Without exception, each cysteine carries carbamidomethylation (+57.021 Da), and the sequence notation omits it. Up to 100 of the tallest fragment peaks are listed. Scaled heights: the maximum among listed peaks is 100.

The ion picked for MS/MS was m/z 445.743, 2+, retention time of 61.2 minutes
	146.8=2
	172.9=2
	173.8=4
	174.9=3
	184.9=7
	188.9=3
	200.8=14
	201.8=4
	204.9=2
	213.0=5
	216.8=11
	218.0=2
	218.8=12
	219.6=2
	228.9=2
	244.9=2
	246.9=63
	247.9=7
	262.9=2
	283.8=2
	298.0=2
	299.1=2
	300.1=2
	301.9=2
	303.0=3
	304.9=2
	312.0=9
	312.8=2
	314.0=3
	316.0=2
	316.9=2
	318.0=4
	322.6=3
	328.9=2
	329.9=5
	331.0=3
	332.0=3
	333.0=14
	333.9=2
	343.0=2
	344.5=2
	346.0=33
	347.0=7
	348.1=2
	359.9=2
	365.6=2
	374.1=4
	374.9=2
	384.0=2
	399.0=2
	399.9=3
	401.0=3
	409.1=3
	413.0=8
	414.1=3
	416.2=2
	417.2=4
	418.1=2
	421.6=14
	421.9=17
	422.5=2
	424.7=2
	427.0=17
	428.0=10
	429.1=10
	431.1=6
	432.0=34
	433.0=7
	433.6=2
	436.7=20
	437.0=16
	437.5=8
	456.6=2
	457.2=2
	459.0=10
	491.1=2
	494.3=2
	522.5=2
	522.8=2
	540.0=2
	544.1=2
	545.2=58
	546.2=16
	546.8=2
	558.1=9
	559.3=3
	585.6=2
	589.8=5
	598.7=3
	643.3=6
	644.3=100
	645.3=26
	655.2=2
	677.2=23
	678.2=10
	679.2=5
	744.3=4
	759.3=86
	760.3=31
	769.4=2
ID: MDVIVWK
Probability: 0.99
Monoisotopic mass: 889.4732 Da; Share of listed intensity explained: 61%; Cleavages seen: 6 of 6; Stretches of unproven order: none
Fragment matches: 333.0 is y2+ +WK; 432.0 is y3+ +V; 545.2 is y4+ +I; 644.3 is y5+ +V; 759.3 is y6+ +D; 246.9 is b2+ +MD; 346.0 is b3+ +V; 459.0 is b4+ +I; 558.1 is b5+ +V; 744.3 is b6+ +W; 228.9 is b2-H2O+; 218.8 is a2+; 318.0 is a3+; 431.1 is a4+; 436.7 is precursor-H2O++; 433.0 is y3+ iso1; 546.2 is y4+ iso1; 559.3 is b5+ iso1; 645.3 is y5+ iso1; 760.3 is y6+ iso1

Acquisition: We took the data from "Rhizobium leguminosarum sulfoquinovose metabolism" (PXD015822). Derived from Rhizobium cf. leguminosarum. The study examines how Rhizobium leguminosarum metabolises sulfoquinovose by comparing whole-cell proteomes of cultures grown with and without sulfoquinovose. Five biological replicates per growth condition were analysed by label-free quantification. The sample: material: whole cell lysate; treatment: sulfoquinovose. Protein digestion was performed with trypsin. Precursors were fragmented using CID; instrument: LTQ Orbitrap Elite. Fragments were measured at unit resolution, so match them within 0.5 m/z.